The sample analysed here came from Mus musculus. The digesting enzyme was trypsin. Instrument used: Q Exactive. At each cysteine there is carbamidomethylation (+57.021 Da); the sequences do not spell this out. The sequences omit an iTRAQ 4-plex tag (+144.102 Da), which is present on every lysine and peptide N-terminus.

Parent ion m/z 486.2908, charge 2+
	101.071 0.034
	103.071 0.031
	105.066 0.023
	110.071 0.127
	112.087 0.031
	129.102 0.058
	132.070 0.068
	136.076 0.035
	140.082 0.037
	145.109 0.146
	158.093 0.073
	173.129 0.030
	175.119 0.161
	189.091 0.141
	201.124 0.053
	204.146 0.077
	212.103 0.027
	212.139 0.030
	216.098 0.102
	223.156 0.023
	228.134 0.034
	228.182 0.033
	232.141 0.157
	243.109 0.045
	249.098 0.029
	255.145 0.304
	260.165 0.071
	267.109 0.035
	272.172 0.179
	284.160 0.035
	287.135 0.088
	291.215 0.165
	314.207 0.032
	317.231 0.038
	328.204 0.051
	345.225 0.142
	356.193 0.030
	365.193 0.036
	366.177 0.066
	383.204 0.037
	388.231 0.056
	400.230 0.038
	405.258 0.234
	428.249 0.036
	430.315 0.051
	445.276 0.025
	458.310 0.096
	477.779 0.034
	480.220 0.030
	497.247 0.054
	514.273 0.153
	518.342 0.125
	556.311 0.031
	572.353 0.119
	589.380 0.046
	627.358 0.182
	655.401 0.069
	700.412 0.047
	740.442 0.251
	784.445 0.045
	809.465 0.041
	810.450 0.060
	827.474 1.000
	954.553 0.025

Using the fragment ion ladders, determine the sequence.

In neutral form, the 2+ precursor at m/z 486.2908 has a mass of 970.567 Da.

Take water plus a proton (19.018) as the start and read the y series from the C-terminus:
y1 175.119: +156.101 = R
y2 272.172: +97.053 = P
y3 400.230: +128.058 = Q
y4 514.273: +114.043 = N
y5 627.358: +113.085 = L/I
y6 740.442: +113.084 = L/I
From the final y ion to the full peptide (MH+): 231.13 = S with the terminal +144.10

The b ladder begins at 1.007 (a proton) and is read from the N-terminus:
b1 232.141: +231.134 = S with the terminal +144.10
b2 345.225: +113.084 = L/I
b3 458.310: +113.085 = L/I
b4 572.353: +114.043 = N
b5 700.412: +128.059 = Q
Remaining mass between the last b ion and MH+ - H2O: 253.15 = maybe P + R; order not shown

Spectrum assigned to SLLNQPR (calc. 970.568 Da). Caveat: nothing in these steps tells L from I.

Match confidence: confident
Marked peaks:
- 101.071: Q immonium
- 112.087: R-NH3 immonium
- 145.109: tag ion
- 158.093: y(1)-NH3
- 175.119: y(1)
- 204.146: a(1)
- 232.141: b(1)
- 255.145: y(2)-NH3
- 272.172: y(2)
- 317.231: a(2)
- 345.225: b(2)
- 356.193: int(LNQ)
- 383.204: y(3)-NH3
- 400.230: y(3)
- 430.315: a(3)
- 458.310: b(3)
- 477.779: precursor-NH3^2
- 497.247: y(4)-NH3
- 514.273: y(4)
- 572.353: b(4)
- 627.358: y(5)
- 700.412: b(5)
- 740.442: y(6)